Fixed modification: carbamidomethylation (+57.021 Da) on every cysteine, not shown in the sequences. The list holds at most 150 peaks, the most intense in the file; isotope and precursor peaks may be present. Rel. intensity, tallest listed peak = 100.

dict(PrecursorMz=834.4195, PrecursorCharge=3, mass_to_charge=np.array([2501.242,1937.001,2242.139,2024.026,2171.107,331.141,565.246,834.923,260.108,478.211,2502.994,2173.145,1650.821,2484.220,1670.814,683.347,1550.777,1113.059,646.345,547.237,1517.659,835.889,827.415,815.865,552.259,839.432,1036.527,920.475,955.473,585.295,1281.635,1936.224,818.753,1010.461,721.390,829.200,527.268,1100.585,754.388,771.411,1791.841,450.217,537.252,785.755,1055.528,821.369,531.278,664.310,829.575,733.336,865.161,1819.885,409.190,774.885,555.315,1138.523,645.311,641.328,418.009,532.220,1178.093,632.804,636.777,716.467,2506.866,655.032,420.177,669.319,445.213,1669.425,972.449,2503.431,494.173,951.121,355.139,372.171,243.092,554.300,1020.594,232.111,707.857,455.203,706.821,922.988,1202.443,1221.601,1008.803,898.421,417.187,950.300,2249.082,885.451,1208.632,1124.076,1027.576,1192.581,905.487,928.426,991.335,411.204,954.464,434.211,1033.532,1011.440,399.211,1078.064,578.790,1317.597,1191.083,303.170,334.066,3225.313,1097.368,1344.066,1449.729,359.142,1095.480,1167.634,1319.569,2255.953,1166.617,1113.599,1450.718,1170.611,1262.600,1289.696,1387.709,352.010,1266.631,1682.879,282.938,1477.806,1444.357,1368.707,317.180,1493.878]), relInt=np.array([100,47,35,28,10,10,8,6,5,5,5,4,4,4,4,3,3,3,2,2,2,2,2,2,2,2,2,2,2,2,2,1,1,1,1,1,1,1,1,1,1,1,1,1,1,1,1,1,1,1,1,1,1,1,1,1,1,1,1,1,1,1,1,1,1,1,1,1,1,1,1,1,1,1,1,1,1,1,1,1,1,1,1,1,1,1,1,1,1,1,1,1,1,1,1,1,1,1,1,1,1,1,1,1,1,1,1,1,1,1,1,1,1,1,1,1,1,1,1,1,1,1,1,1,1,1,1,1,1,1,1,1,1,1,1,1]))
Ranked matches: {"MQAFSPASSK[hydroxyisobutyryl]VDLVEAAEAHAQK": "40%"}
Precursor neutral mass: 2500.237 Da
Peak labels:
232.11 → a2
260.11 → b2
331.14 → b3
450.22 → a4
478.21 → b4
527.27 → y10 2+
537.25 → a5
547.24 → b5-H2O
552.26 → b10-H2O 2+
554.30 → y5
565.25 → b5
632.80 → y12-NH3 2+
641.33 → y12 2+
683.35 → y6
733.34 → b7
754.39 → y7
920.48 → y17 2+
954.46 → y9
1113.06 → y21-NH3 2+
1166.62 → y11
1281.64 → y12
1317.60 → b12-H2O
1937.00 → y18
2024.03 → y19
2171.11 → y20
2242.14 → y21
2501.24 → parent

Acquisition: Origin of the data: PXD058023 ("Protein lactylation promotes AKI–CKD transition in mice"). Derived from Mus musculus. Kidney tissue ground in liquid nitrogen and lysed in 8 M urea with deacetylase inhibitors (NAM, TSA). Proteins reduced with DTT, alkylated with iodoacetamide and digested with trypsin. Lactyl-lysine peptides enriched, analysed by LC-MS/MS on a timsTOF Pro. Conditions of this sample: material: kidney. Digestion enzyme: trypsin. Spectra were acquired on timsTOF Pro. Processing: isotope clusters collapsed and converted to charge 1; other peaks left as measured.